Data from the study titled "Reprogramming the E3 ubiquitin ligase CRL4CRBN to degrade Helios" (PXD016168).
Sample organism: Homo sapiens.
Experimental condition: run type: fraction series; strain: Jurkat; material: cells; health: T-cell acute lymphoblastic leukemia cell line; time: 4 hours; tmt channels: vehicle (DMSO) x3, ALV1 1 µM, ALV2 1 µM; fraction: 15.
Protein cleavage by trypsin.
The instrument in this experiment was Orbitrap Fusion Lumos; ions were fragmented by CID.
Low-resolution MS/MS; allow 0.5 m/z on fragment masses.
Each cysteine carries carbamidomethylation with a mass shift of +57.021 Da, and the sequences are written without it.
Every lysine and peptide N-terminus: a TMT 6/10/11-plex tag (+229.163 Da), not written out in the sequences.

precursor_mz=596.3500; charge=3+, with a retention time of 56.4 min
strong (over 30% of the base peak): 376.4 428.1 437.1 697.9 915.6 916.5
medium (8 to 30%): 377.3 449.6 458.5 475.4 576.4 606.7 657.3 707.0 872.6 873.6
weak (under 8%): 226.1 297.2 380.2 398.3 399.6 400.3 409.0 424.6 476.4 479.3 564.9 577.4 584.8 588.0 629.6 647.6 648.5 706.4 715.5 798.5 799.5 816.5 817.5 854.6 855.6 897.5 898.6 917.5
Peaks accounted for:
y1	376.4
y2	475.4
y3	576.4
y4	647.6
y6	872.6
y6^2	437.1
b4	715.5
b5	816.5
b6	915.6
b6^2	458.5
b9^2	606.7
b10^2	657.3
y6-H2O	854.6
y6-NH3	855.6
b5-H2O	798.5
b6-H2O^2	449.6
y1 13C	377.3
y2 13C	476.4
b5 13C	817.5
What it could be:
1) EQVETVPQATVK (99%)
Elemental formula: C73[13C]8H137N17[15N]2O25
Theoretical neutral mass: 1786.0242 Da
Precursor error: +2.2 ppm
Bond coverage: 7 of 11
From protein: Histone-lysine N-methyltransferase NSD3 (NSD3, Q9BZ95)
Position in protein: 602-613
Organism: Homo sapiens
Measured neutral mass: 1786.028 Da
Residues whose order the peaks leave open: E1-E4, P7-Q8